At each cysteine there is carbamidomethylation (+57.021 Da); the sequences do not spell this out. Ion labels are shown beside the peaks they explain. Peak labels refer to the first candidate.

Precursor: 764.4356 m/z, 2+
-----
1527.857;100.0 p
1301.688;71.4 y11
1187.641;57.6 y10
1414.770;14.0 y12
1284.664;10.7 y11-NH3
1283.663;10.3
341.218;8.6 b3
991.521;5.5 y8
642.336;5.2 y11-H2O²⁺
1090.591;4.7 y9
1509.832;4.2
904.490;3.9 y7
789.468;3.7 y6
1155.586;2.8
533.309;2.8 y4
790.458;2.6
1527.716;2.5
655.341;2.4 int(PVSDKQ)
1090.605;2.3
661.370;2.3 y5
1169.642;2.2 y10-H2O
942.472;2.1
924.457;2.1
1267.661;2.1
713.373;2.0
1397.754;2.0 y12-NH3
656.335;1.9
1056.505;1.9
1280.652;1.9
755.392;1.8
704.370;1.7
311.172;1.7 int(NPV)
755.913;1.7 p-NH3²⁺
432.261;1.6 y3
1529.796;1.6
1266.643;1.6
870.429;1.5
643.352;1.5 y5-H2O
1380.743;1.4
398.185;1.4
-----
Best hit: IINPVSDKQTWVK
Conf.: 99%
Other candidates: none
Cleavages seen: 10 of 12
Source protein: Bifunctional purine biosynthesis protein PurH (purH, A0A3M7LAK7)
Protein's organism: Chryseobacterium nematophagum
Measured neutral mass: 1526.857 Da
Order taken from the database: W11-K13

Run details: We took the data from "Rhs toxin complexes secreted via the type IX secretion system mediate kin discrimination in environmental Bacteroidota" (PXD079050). Origin (species): Chryseobacterium nematophagum. Sample conditions: material: culture supernatant (secreted proteins); time: overnight culture; extract: TCA precipitation. Protein cleavage by trypsin. Spectra were acquired on timsTOF HT.